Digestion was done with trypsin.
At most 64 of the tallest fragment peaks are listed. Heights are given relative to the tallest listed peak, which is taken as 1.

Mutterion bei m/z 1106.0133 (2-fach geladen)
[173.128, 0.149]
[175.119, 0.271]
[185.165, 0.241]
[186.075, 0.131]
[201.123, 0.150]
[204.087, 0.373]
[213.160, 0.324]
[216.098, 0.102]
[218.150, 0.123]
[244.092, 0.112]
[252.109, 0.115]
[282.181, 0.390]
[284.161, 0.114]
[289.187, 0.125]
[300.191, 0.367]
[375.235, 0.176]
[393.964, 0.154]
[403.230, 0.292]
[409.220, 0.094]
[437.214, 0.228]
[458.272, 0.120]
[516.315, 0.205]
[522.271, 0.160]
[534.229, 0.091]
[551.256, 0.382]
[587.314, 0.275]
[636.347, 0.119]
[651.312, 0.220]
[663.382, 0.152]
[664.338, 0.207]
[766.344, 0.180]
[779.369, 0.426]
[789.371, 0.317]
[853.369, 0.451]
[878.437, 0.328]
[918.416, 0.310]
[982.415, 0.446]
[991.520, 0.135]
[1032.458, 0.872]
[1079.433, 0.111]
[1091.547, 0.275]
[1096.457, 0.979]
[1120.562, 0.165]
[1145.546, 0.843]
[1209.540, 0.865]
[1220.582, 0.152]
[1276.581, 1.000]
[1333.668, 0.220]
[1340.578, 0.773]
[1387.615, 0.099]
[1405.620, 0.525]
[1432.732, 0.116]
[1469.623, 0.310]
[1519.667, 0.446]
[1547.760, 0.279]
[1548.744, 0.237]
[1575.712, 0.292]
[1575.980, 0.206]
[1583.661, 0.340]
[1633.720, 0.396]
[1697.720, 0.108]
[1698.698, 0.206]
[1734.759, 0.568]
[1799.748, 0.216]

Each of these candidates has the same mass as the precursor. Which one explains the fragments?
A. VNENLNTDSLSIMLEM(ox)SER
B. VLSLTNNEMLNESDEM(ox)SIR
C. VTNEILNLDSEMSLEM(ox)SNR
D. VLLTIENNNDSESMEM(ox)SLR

Which one? B, VLSLTNNEMLNESDEM(ox)SIR. Matching the b and y ions to the spectrum gives 1 for A, 15 for B, 2 for C and 5 for D.

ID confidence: 99%
Annotated peaks: y1 +R (175.119), y3 +SI (375.235), y4 +M(ox) (522.271), y5 +E (651.312), y6 +D (766.344), y7 +S (853.369), y8 +E (982.415), y9 +N (1096.457), y10 +L (1209.540), y11 +M (1340.578), y12 +E (1469.623), y13 +N (1583.661), y14 +N (1697.720), b2 +VL (213.160), b3 +S (300.191), y4-CH4SO (458.272), y5-CH4SO (587.314), y7-CH4SO (789.371), y8-CH4SO (918.416), y9-CH4SO (1032.458), y9-NH3 (1079.433), y10-CH4SO (1145.546), y11-CH4SO (1276.581), y12-CH4SO (1405.620), y13-CH4SO (1519.667), y14-CH4SO (1633.720), y15-CH4SO (1734.759), b3-H2O (282.181), a2 (185.165)
Another precursor seems to contribute: LGEHNIDVLEGNEQFINAAK, 2+, precursor 1106.06. Ions: y2 (218.150), y3 (289.187), y4 (403.230), b4 (437.214), y5 (516.315), b5 (551.256), y6 (663.382), b6 (664.338), b7 (779.369), b8 (878.437), b9 (991.520), y10 (1091.547), b10 (1120.562), y11 (1220.582), y12 (1333.668), y14 (1547.760)